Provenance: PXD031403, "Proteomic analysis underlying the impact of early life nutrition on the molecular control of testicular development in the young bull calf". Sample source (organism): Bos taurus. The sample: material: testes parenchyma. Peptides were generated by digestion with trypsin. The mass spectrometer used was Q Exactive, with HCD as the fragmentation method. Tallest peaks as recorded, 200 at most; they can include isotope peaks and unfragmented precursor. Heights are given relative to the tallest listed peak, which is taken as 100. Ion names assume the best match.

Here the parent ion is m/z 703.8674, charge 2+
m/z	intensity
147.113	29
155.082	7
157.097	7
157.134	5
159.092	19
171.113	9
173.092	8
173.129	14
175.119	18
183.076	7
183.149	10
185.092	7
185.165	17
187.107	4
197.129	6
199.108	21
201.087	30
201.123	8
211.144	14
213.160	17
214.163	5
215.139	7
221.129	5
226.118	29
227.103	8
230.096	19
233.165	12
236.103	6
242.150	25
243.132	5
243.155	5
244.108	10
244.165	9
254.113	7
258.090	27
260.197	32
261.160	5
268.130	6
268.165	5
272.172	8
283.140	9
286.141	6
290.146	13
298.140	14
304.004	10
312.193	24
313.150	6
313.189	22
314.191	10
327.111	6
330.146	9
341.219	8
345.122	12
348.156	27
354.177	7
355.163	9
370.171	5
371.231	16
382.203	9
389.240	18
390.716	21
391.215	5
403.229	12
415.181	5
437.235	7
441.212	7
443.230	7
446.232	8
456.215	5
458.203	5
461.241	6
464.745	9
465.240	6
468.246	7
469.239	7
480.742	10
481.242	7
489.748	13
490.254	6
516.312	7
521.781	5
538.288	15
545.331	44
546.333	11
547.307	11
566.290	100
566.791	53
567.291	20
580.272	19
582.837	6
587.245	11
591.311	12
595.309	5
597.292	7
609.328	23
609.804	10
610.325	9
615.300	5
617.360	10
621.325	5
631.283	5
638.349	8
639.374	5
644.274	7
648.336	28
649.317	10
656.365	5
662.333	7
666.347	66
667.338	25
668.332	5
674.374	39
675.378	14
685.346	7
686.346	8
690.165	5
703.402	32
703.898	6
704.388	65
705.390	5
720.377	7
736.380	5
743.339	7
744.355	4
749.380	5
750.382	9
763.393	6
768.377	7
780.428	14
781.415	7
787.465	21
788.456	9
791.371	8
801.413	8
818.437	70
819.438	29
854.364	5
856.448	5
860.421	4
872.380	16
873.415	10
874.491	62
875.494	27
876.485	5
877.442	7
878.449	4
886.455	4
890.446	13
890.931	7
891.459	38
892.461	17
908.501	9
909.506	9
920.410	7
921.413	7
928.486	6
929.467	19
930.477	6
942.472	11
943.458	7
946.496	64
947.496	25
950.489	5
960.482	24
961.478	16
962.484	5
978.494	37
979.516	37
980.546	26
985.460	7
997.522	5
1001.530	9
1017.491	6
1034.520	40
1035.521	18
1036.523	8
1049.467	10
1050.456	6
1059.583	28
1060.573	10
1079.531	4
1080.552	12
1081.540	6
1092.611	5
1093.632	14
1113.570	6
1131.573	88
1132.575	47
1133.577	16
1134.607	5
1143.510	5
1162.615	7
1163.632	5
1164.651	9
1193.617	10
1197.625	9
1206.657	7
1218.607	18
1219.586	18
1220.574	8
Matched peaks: y1 = 175.119 | y2 = 290.146 | y3 = 403.229 | y4 = 516.312 | y5 = 617.360 | y7 = 818.437 | y8 = 946.496 | y9 = 1059.583 | y10 = 1206.657 | b2 = 201.087 | b3 = 348.156 | b4 = 461.241 | y7-NH3 = 801.413 | y8-H2O = 928.486 | y8-NH3 = 929.467 | y8-H2O++ = 464.745 | y8-NH3++ = 465.240 | y9-NH3++ = 521.781 | y10-NH3++ = 595.309 | b2-H2O = 183.076 | b3-H2O = 330.146 | b4-H2O = 443.230 | b8-H2O = 873.415 | a2 = 173.092 | y7 isotope = 819.438 | y8-NH3 isotope = 930.477 | y8 isotope = 947.496
Likeliest peptide: EAFLQNSTLLDR
Est. probability: 0.99
Elemental formula: C61H99N17O21 | Calculated monoisotopic mass: 1405.7201 Da | Bonds covered: 9 of 11